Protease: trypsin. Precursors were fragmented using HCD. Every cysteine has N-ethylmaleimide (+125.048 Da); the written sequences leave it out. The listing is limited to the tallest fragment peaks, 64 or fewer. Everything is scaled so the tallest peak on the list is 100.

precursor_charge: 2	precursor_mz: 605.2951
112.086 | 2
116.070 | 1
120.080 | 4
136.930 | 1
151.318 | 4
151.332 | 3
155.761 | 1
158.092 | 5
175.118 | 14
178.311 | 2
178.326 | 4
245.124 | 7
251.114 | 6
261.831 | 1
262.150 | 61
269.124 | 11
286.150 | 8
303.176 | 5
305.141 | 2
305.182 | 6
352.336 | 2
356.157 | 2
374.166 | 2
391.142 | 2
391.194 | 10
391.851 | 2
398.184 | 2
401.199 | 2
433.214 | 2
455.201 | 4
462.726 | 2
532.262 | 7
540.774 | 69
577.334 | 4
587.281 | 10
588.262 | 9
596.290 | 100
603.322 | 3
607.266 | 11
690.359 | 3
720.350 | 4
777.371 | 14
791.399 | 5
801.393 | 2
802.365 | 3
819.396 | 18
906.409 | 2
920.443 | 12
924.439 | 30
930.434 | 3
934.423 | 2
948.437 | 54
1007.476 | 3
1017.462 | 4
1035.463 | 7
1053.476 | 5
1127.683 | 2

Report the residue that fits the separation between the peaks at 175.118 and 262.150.
Subtraction gives 87.032, which matches the residue mass of serine (S) (87.032).

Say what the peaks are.
112.086 -> immonium R-NH3; 120.080 -> immonium F; 158.092 -> y1-NH3; 175.118 -> y1; 245.124 -> y2-NH3; 262.150 -> y2; 269.124 -> b2-NH3; 286.150 -> b2; 374.166 -> y3-NH3; 391.194 -> y3; 401.199 -> b7-H2O^2+; 433.214 -> b3; 462.726 -> y8^2+; 532.262 -> y9-NH3^2+; 540.774 -> y9^2+; 596.290 -> parent-H2O^2+; 603.322 -> b5; 607.266 -> y5; 690.359 -> b6; 720.350 -> y6; 777.371 -> y7; 791.399 -> a7; 801.393 -> b7-H2O; 802.365 -> b7-NH3; 819.396 -> b7; 920.443 -> a8; 924.439 -> y8; 930.434 -> b8-H2O; 948.437 -> b8; 1007.476 -> a9; 1017.462 -> b9-H2O; 1035.463 -> b9

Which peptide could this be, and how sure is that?
ERFGLSEESR
Reliability: near certain, 99%
Not ruled out: none in contention

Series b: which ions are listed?
b2, b3, b5, b6, b7, b8 and b9.